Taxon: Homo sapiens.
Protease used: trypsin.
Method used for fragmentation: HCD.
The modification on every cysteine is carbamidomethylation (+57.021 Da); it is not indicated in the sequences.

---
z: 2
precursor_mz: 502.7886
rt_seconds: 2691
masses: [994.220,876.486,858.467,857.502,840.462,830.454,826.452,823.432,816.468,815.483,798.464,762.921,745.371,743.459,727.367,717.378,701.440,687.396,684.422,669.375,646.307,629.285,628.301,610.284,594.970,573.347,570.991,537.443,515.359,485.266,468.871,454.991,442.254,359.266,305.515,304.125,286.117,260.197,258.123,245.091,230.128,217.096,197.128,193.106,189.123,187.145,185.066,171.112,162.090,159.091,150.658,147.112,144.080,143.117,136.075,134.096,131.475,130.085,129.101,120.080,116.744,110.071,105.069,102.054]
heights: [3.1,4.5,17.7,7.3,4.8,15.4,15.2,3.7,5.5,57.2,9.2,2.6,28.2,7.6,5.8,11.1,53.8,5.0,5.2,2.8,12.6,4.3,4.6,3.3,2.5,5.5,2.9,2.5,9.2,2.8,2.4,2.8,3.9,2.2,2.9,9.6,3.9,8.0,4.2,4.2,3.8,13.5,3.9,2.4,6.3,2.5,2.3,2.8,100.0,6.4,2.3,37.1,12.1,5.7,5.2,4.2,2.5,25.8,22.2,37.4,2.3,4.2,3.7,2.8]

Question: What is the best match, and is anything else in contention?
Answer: {"(+42.01)-FNWRVIK": "very strong"}

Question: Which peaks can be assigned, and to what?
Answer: {"y1": 147.112, "y2": 260.197, "y3": 359.266, "y4": 515.359, "y5": 701.440, "y6": 815.483, "b2": 304.125, "b4": 646.307, "b5": 745.371, "b6": 858.467, "y1-H2O": 129.101, "y1-NH3": 130.085, "y5-NH3": 684.422, "y6-NH3": 798.464, "b2-H2O": 286.117, "b4-H2O": 628.301, "b4-NH3": 629.285, "b5-H2O": 727.367, "b6-H2O": 840.462, "a1": 162.090, "a5": 717.378, "internal WRV": 442.254, "immonium F": 120.080, "immonium W": 159.091}

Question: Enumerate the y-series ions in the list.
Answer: y1, y2, y3, y4, y5 and y6.

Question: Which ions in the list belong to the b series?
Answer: b2, b4, b5 and b6.

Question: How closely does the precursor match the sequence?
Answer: Error +2.3 ppm vs. calculated m/z 502.7874.

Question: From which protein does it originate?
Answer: Glutathione reductase, mitochondrial (GSR, P00390), residues 138 to 144.